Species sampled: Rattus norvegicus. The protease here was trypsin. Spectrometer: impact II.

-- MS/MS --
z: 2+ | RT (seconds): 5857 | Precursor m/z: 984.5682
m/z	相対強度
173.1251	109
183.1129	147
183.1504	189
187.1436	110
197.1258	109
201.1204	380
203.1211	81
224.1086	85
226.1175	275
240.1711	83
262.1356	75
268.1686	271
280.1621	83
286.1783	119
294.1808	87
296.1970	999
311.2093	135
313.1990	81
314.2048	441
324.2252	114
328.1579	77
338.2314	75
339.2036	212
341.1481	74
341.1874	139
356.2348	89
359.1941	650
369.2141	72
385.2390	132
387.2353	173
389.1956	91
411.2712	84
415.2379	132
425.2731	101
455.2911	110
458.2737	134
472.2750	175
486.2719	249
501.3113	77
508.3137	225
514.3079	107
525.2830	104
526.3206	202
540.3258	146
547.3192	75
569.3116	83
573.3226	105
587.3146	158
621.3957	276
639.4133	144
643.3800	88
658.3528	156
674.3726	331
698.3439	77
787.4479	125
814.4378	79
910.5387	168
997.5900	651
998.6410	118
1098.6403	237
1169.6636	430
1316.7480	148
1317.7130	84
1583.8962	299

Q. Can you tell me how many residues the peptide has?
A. A total of 19 residues.

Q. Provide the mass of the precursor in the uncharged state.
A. The value is 1967.122 Da, the product of (m/z − 1.00728) and 2.

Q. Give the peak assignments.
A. 262.1356 y2 +DK, 359.1941 y3 +P, 472.2750 y4 +L, 573.3226 y5 +T, 674.3726 y6 +T, 787.4479 y7 +L, 997.5900 y9 +PL, 1098.6403 y10 +T, 1169.6636 y11 +A, 1316.7480 y12 +F, 1583.8962 y15 +PGL, 201.1204 b2 +VT, 314.2048 b3 +I, 385.2390 b4 +A, 341.1874 y3-H2O, 183.1129 b2-H2O, 296.1970 b3-H2O, 173.1251 a2, 226.1175 int. APG, 324.2252 int. PLL, 339.2036 int. IAPG, 425.2731 int. TPLL, 486.2719 int. PGLFA, 526.3206 int. PLLTT, 587.3146 int. PGLFAT

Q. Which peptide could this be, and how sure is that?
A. VTIAPGLFATPLLTTLPDK - 99%

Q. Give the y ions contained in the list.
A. y2, y3, y4, y5, y6, y7, y9, y10, y11, y12 and y15.

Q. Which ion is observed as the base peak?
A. The peak at m/z 296.1970 is b3-H2O: the first 3 residues (VTI), charge 1+ after loss of water.

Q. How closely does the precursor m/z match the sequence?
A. Theoretical m/z 984.5744; mass error -6.3 ppm.

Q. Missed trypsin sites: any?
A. None.